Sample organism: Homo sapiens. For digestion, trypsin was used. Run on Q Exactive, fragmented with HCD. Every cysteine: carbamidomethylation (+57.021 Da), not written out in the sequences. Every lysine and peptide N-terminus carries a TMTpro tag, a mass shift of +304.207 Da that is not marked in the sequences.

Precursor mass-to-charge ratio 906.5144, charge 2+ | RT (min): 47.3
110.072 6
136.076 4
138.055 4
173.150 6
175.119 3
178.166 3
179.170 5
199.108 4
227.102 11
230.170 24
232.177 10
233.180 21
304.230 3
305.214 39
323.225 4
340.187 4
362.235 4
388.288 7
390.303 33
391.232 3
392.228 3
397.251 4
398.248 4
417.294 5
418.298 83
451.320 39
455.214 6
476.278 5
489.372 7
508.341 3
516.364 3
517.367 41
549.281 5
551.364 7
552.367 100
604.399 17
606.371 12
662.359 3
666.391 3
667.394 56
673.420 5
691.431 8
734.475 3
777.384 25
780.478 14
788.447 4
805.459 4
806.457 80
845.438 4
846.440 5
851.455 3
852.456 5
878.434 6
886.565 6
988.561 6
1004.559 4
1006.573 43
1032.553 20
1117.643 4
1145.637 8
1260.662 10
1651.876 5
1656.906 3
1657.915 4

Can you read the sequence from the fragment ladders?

The precursor ion (m/z 906.5144, charge 2+) has a neutral mass of 1811.014 Da.

The y series is read from the C-terminus and starts from water plus a proton (19.018):
y1 451.320: +432.302 = K(+304.21)
y2 552.367: +101.047 = T
y3 667.394: +115.027 = tentatively D
y4 780.478: +113.084 = L/I
y6 1006.573: +226.095 = possibly E + P
From the final y ion to the whole peptide (MH+): 805.45 = unidentified residues

For the b series, read from the N-terminus and start from a proton (1.007):
b1 418.298: +417.291 = L/I with the terminal +304.21
b2 517.367: +99.069 = V
b3 604.399: +87.032 = S
b4 691.431: +87.032 = S
b5 806.457: +115.026 = D
b7 1032.553: +226.096 = possibly E + P
b8 1145.637: +113.084 = L/I
b9 1260.662: +115.025 = tentatively D
The gap from the last b ion to the whole peptide (MH+, less water) is 533.35, which corresponds to possibly K(+304.21) + T

These singly charged ions give only part of the sequence: LVSSD{226.096}L{115.025}TK. Each L may be isoleucine.

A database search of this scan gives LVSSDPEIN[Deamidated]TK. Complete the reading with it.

226.096 = PE (calculated 226.095)
115.025 = N[Deamidated] (calculated 115.027)
Its calculated mass is 1811.017 Da, and the precursor gives 1811.014.

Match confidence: secure
Matched peaks: 451.320 y1; 552.367 y2; 667.394 y3; 780.478 y4; 1006.573 y6; 418.298 b1; 517.367 b2; 604.399 b3; 691.431 b4; 806.457 b5; 1032.553 b7; 1145.637 b8; 1260.662 b9; 988.561 y6-H2O; 673.420 b4-H2O; 788.447 b5-H2O; 390.303 a1; 489.372 a2; 1004.559 a7; 1117.643 a8; 199.108 int PE-CO; 227.102 int PE; 340.187 int PEI; 455.214 int DPEI; 305.214 cleaved tag